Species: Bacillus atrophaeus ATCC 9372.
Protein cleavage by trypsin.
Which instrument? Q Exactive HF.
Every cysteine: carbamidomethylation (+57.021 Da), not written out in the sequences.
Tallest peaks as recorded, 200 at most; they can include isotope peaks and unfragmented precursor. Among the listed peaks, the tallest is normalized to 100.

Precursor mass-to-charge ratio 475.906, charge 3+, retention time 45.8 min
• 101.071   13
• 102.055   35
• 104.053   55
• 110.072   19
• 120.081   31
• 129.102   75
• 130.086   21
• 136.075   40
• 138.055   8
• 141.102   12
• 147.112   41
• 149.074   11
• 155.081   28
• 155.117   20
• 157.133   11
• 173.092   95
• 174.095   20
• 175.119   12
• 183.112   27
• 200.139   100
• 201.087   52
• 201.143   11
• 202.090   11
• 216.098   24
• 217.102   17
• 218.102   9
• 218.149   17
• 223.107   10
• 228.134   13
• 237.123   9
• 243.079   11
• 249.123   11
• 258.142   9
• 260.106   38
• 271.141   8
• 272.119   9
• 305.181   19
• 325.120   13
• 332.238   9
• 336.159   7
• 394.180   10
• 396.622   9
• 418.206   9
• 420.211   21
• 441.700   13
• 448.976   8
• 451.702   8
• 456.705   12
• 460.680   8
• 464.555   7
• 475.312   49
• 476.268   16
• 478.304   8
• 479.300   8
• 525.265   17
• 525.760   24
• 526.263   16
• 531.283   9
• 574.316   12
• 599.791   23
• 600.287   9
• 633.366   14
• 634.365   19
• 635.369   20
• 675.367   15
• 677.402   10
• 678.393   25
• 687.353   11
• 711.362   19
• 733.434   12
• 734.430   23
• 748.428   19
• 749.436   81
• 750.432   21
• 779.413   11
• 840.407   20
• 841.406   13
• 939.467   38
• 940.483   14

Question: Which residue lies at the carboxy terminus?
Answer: Lysine (K).

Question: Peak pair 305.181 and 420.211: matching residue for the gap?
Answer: The spacing comes out at 115.030. That corresponds to aspartate (D), residue mass 115.027.

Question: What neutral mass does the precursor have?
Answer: 1424.696 Da, which is the difference m/z − 1.00728 multiplied by 3.

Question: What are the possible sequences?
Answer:
  NIMQVEYKDGTK (99%)

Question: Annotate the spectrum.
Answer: 200.14 a2; 129.10 y1-H2O; 104.05 imm. M; 147.11 y1; 136.08 imm. Y; 939.47 y8; 102.06 imm. E; 525.76 y9-NH3++; 599.79 y10++; 130.09 y1-NH3; 420.21 y4; 840.41 y7; 711.36 y6; 305.18 y3; 525.27 y9-H2O++; 526.26 y9-NH3++ isotope; 841.41 y7 isotope; 101.07 imm. Q; 228.13 b2; 201.14 a2 isotope; 531.28 y5-NH3

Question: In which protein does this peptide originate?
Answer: Carboxy-terminal processing protease (BATR1942_08490, A0ABM5LXJ9), residues 261 to 272.

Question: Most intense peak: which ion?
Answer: The ion a2 accounts for m/z 200.139: the first 2 residues (NI), charge 1+, minus CO.

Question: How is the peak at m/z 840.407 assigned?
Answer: It is y7 at m/z 840.407: the last 7 residues (EYKDGTK), charge 1+.